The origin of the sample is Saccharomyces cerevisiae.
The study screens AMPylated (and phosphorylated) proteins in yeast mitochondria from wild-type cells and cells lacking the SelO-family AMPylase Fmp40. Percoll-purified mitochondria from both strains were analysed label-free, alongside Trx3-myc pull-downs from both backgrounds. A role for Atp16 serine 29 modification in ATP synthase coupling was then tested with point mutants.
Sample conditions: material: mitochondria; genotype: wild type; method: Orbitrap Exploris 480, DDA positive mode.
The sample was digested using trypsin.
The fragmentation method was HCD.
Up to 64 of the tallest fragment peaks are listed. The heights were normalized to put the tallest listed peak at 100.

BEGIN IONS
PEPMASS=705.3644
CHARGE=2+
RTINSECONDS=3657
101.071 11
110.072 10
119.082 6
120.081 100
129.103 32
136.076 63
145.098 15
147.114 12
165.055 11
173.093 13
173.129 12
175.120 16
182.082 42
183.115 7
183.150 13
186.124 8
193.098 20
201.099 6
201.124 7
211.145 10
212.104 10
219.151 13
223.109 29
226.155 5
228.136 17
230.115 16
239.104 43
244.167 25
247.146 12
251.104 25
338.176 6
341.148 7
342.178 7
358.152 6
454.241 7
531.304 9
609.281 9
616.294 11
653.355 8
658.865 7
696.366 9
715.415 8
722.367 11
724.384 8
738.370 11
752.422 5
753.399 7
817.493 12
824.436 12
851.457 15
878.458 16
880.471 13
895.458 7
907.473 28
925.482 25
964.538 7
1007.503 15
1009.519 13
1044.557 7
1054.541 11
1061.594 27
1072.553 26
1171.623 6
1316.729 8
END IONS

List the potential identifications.
KVYTGFGATFVGY (0.99)

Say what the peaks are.
m/z 120.08: Imm-F
m/z 136.08: Imm-Y
m/z 239.10: y2
m/z 182.08: y1
m/z 907.47: b9-H2O
m/z 1072.55: b10
m/z 925.48: b9
m/z 230.12: int(GAT)
m/z 824.44: b8
m/z 1054.54: b10-H2O
m/z 211.15: b2-NH3
m/z 212.10: int(GAT-H2O)
m/z 1044.56: a10
m/z 753.40: b7
m/z 454.24: b9-H2O 2+
m/z 338.18: y3
m/z 1171.62: b11

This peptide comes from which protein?
Mitochondrial phosphate carrier protein 2 (PIC2, P40035), residues 71 to 83.

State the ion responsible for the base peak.
The annotation at m/z 120.081 is Imm-F, which stands for the immonium ion of phenylalanine.

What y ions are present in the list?
y1, y2 and y3.

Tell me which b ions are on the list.
b7, b8, b9, b10 and b11.